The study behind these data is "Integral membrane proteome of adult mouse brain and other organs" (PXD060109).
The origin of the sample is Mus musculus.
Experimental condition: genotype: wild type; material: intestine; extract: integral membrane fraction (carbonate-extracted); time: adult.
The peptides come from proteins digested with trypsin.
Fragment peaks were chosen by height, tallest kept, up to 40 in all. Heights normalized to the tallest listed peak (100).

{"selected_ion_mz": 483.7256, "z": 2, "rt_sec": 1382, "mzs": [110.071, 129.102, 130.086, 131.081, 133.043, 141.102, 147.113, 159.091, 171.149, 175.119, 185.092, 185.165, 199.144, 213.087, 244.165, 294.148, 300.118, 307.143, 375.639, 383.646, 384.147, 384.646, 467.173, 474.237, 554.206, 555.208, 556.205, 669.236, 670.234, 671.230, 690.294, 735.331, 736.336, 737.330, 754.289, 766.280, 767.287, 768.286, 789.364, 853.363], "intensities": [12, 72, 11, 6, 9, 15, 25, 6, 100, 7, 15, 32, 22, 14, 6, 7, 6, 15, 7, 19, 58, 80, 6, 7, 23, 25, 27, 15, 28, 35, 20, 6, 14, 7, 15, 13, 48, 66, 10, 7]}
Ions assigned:
y1 +K 147.113
y2 +M(ox) 294.148
y6 754.289
y7 +V 853.363
y1-18 129.102
y1-17 130.086
y6-64 690.294
y7-64 789.364
a2 185.165
Proposed peptide: IVDETDM(ox)K (90%)
Share of listed intensity explained: 22% | Bonds covered: 4 of 7 | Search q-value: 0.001 | Order taken from the database: D3-D6
Likely also present: VVPDSC(cam)C(cam)K, 2+, precursor 482.71. Ions: b2 199.144, y2 307.143, y3 467.173, y4 554.206, y5 669.236, y6 766.280